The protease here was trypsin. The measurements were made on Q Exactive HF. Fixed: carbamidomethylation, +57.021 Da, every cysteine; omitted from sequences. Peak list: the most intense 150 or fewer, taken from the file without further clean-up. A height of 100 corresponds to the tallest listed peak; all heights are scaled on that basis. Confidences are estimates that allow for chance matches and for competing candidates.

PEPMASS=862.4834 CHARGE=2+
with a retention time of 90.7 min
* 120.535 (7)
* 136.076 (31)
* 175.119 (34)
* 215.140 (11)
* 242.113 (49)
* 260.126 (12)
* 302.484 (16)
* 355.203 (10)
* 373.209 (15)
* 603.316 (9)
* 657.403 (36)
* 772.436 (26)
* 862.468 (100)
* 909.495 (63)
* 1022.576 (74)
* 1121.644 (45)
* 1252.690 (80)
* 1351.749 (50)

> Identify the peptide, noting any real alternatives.
1. GTTIVMVLHDLNLAAR (0.99)

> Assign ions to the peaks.
y11: 1252.69
y9: 1022.58
y8: 909.50
y12: 1351.75
b3-18: 242.11
y10: 1121.64
y6: 657.40
y1: 175.12
y7: 772.44
b4: 373.21
b3: 260.13
int(TI): 215.14
b4-18: 355.20
b6: 603.32

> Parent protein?
ABC transporter ATP-binding protein (NMQ05_01610, A0ACD4B6V6, Microbacterium maritypicum), residues 193 to 208; the same sequence is also encoded elsewhere (other genes: 2).

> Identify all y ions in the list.
y1, y6, y7, y8, y9, y10, y11 and y12.